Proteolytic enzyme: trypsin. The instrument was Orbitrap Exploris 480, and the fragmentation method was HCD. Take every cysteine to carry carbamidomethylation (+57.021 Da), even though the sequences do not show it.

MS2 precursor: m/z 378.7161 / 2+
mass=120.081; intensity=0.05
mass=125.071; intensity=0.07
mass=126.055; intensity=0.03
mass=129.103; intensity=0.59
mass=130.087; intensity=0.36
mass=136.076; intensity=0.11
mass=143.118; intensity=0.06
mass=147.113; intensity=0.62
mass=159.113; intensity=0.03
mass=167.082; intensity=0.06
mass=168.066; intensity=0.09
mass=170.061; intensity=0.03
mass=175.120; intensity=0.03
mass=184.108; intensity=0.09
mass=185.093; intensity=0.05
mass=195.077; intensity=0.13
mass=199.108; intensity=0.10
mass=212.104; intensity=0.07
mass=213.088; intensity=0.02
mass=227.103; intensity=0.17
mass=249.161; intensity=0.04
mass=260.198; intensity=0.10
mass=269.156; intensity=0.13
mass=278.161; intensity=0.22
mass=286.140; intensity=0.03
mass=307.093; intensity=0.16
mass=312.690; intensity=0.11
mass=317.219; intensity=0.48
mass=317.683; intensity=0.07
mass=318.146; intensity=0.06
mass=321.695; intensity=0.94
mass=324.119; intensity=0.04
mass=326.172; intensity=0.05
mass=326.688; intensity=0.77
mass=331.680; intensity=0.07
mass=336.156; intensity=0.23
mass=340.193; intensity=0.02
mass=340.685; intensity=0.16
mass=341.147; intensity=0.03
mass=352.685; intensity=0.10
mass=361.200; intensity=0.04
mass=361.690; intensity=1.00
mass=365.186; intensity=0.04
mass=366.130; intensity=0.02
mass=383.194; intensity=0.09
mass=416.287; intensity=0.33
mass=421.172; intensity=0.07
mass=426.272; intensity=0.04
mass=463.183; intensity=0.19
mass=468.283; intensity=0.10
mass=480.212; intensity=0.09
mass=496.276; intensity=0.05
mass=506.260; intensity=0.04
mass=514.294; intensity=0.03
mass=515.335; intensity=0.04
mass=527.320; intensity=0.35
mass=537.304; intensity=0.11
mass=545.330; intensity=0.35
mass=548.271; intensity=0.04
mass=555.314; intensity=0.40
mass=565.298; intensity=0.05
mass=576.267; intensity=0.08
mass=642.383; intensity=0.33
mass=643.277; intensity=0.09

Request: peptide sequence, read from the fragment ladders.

The precursor at m/z 378.7161 with charge 2+ has a neutral mass of 755.418 Da.

Reading from the C-terminal end, the y series starts at water plus a proton (19.018):
y1 147.113: +128.095 = K
y2 260.198: +113.085 = L/I
y3 317.219: +57.021 = G
y4 416.287: +99.068 = V
y5 545.330: +129.043 = E
y6 642.383: +97.053 = P
Step from the final y ion to the whole peptide (MH+): 114.04 = N

b fragments, read from the N-terminus, starting with one proton (1.007):
b2 212.104: +211.097 = a gap that fits N + P (order open)
b3 341.147: +129.043 = E

The matching peptide is NPEVGLK; 755.418 Da is its calculated mass. Note that the steps do not separate L from I.

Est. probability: 99%
Peak labels:
129.103	y1-H2O
130.087	y1-NH3
147.113	y1
184.108	a2
195.077	b2-NH3
199.108	internal-PE-CO
212.104	b2
227.103	internal-PE
260.198	y2
286.140	internal-EVG
312.690	y6-H2O²⁺
317.219	y3
321.695	y6²⁺
324.119	b3-NH3
326.172	internal-PEV
341.147	b3
383.194	internal-PEVG
416.287	y4
480.212	b5-NH3
496.276	internal-PEVGL
527.320	y5-H2O
545.330	y5
642.383	y6